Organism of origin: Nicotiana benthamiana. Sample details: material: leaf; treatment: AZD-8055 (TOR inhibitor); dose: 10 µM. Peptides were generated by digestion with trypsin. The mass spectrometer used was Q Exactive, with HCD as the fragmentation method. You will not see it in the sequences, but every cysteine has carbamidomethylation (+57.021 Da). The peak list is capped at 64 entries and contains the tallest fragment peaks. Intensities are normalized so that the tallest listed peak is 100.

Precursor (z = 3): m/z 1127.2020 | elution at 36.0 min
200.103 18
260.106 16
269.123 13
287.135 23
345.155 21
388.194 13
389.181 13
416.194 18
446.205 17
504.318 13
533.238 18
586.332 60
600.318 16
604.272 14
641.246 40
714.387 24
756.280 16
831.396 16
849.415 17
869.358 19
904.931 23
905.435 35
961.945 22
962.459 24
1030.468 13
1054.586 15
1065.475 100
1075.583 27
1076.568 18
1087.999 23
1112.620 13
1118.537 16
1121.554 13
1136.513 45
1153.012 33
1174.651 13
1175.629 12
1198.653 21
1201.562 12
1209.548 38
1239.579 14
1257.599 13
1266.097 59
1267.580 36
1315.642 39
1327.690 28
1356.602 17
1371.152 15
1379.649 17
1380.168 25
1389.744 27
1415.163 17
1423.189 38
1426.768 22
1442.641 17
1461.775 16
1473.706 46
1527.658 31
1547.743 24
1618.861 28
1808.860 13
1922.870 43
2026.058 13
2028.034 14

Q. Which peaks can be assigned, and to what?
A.
- 1065.475: y(9)
- 1266.097: y(23)++
- 1473.706: y(27)++
- 1136.513: y(10)
- 1922.870: y(18)
- 641.246: y(5)
- 1315.642: y(24)++
- 1209.548: y(22)++
- 1423.189: y(26)++
- 1153.012: y(21)++
- 1527.658: y(14)
- 1075.583: b(11)
- 287.135: b(4)
- 961.945: y(18)++
- 869.358: y(7)
- 416.194: b(5)-H2O
- 200.103: b(3)
- 533.238: y(9)++
- 1379.649: y(25)++
- 1356.602: y(12)
- 849.415: b(9)
- 756.280: y(6)
- 831.396: b(9)-H2O
- 1371.152: y(25)-NH3++
- 604.272: b(7)-H2O
- 269.123: b(4)-H2O
- 1257.599: y(23)-NH3++
- 389.181: int GYAP
- 1030.468: y(19)++

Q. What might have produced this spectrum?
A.
- GAASFTSQVIIMNHPGQIGNGYAPVLDCHTSH (confidence 0.99)

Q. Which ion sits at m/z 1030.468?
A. The identity of the m/z 1030.468 peak is y(19)++: the last 19 residues (HPGQIGNGYAPVLDCHTSH), charge 2+.

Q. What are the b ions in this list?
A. b3, b4, b9 and b11.